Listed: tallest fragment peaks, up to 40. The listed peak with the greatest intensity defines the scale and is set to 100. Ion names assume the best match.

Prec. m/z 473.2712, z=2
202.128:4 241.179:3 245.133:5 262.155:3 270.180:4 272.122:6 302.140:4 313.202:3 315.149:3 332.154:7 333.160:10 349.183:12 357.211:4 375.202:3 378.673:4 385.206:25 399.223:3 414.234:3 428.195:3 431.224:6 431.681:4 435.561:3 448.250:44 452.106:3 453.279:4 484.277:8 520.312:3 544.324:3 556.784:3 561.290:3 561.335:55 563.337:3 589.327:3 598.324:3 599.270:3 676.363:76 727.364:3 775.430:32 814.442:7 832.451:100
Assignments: 262.155: y2, 270.180: b3, 272.122: int(GVD), 332.154: y3-NH3, 349.183: y3, 357.211: a4, 385.206: b4, 431.224: y4-NH3, 448.250: y4, 561.335: y5, 676.363: y6, 775.430: y7, 814.442: y8-H2O, 832.451: y8
Putative IDs:
1. IGVDLVSSR, 0.99
Chemical formula: C40H72N12O14
Theoretical neutral mass: 944.5291 Da
Mass error: -1.3 ppm
Share of listed intensity explained: 80%
Cleavages seen: 7 of 8
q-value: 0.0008
Observed mass: 944.528 Da
Termini: one end was not made by the enzyme

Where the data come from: The study examines how germination, homogenisation of sprouts and co-incubation of homogenates from different species enhance proteolysis of seed proteins. Peptides released from chickpea, lentil, mung bean and broccoli were profiled in soaked seeds, sprouted seeds, and homogenised sprouts incubated alone or mixed with other species. Recorded on timsTOF Pro.